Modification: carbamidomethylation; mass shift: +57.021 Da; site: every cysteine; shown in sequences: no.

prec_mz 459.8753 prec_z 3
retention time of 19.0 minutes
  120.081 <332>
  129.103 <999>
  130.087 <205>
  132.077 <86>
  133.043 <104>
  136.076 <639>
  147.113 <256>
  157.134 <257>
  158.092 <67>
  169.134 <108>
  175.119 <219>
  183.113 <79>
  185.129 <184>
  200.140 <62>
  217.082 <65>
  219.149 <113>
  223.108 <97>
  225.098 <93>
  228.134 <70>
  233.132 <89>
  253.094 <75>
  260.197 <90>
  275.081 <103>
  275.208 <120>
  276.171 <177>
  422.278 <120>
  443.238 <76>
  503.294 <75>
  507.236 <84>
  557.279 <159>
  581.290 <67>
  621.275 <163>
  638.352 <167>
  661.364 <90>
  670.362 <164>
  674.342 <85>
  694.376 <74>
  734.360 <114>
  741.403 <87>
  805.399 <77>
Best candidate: NCNTSYSEFKK, probability 99%
Modifications: only the fixed ones; Explained intensity: 48%; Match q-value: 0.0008; Neutral mass: 1376.604 Da; Order not shown by the fragments: N1-C2, N3-Y6, S7-E8
Ions assigned:
  120.081 <332> (imm(F))
  129.103 <999> (y1-H2O)
  130.087 <205> (y1-NH3)
  132.077 <86> (unknown)
  133.043 <104> (imm(C(cam)))
  136.076 <639> (imm(Y))
  147.113 <256> (y1)
  157.134 <257> (unknown)
  158.092 <67> (unknown)
  169.134 <108> (unknown)
  175.119 <219> (unknown)
  183.113 <79> (unknown)
  185.129 <184> (unknown)
  200.140 <62> (unknown)
  217.082 <65> (unknown)
  219.149 <113> (unknown)
  223.108 <97> (unknown)
  225.098 <93> (unknown)
  228.134 <70> (unknown)
  233.132 <89> (unknown)
  253.094 <75> (unknown)
  260.197 <90> (unknown)
  275.081 <103> (b2)
  275.208 <120> (y2)
  276.171 <177> (unknown)
  422.278 <120> (y3)
  443.238 <76> (unknown)
  503.294 <75> (unknown)
  507.236 <84> (unknown)
  557.279 <159> (unknown)
  581.290 <67> (unknown)
  621.275 <163> (unknown)
  638.352 <167> (y5)
  661.364 <90> (unknown)
  670.362 <164> (unknown)
  674.342 <85> (unknown)
  694.376 <74> (unknown)
  734.360 <114> (unknown)
  741.403 <87> (unknown)
  805.399 <77> (unknown)

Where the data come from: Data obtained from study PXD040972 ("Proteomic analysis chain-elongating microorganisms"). The sample: organism: Clostridium kluyveri-dominated enrichment culture; material: cell pellet; medium: mineral medium. Proteins were digested with trypsin. Precursors were fragmented using HCD; instrument: Q Exactive.